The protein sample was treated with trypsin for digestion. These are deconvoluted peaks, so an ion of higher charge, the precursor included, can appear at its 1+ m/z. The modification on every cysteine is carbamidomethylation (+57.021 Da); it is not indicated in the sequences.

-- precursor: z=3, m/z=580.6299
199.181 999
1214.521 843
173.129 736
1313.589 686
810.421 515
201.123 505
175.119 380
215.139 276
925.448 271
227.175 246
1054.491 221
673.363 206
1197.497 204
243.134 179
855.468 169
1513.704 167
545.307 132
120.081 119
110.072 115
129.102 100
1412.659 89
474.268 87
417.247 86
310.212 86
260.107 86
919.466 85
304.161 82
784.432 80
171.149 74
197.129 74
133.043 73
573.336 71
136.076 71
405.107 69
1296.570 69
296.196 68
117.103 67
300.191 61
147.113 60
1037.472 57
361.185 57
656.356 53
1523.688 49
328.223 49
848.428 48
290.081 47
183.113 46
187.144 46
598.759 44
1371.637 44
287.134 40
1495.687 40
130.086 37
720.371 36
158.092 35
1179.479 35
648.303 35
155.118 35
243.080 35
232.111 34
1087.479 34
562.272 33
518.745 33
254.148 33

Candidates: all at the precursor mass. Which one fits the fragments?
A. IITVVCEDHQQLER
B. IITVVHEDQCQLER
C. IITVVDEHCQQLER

IITVVCEDHQQLER (A).

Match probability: 0.99
Fragment assignments:
ion	m/z
y1	175.119
y2	304.161
y3	417.247
y4	545.307
y5	673.363
y6	810.421
y7	925.448
y8	1054.491
y9	1214.521
y10	1313.589
y11	1412.659
y12	1513.704
b2	227.175
b3	328.223
y1-NH3	158.092
y2-NH3	287.134
y8-NH3	1037.472
y8-H2O++	518.745
y9-NH3	1197.497
y9-H2O++	598.759
y10-NH3	1296.570
y12-H2O	1495.687
b3-H2O	310.212
a2	199.181
internal-TV-CO	173.129
internal-TV-H2O	183.113
internal-IT-CO	187.144
internal-IT-H2O	197.129
internal-TV	201.123
internal-IT	215.139
internal-VC-CO	232.111
internal-LE	243.134
internal-VC	260.107
internal-CE	290.081
internal-TVV	300.191
internal-CED	405.107
imm. H	110.072
imm. C(cam)	133.043